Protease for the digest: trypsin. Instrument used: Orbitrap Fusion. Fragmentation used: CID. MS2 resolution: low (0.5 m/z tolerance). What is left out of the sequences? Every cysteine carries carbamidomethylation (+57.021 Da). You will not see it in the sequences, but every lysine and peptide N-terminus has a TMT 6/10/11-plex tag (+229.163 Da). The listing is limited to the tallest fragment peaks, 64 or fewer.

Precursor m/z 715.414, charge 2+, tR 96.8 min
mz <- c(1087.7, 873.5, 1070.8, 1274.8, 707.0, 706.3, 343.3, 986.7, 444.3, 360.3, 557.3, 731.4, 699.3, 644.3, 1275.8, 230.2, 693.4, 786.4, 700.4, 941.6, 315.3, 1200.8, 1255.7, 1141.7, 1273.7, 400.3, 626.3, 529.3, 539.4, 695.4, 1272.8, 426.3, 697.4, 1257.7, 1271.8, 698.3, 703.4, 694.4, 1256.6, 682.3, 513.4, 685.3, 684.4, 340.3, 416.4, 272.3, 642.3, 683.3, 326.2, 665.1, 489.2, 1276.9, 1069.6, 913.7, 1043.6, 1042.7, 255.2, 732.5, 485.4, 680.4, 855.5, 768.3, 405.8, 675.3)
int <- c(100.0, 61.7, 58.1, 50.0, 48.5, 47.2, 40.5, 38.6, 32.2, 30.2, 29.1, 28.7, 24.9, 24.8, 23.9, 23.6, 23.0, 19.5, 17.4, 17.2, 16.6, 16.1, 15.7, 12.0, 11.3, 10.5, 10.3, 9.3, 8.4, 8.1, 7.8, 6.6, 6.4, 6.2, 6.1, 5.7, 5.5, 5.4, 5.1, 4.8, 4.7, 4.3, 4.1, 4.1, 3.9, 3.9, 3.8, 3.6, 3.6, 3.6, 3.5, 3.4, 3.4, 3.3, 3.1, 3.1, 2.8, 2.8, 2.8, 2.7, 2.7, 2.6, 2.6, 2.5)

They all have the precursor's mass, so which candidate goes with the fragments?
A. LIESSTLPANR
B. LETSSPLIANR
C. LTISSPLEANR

Selected: C, LTISSPLEANR. The b and y ions that match come to 6 for A, 7 for B and 16 for C.

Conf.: near certain, 99%
Ion assignments: 360.3: y3, 489.2: y4, 699.3: y6, 786.4: y7, 873.5: y8, 986.7: y9, 1087.7: y10, 343.3: b1, 444.3: b2, 557.3: b3, 644.3: b4, 731.4: b5, 941.6: b7, 1070.8: b8, 1141.7: b9, 1255.7: b10, 272.3: y2-NH3, 768.3: y7-H2O, 855.5: y8-H2O, 1069.6: y10-H2O, 426.3: b2-H2O, 539.4: b3-H2O, 626.3: b4-H2O, 315.3: a1, 416.4: a2, 529.3: a3, 703.4: a5, 913.7: a7, 1042.7: a8, 706.3: precursor-H2O^2+, 732.5: b5 iso1, 1256.6: b10 iso1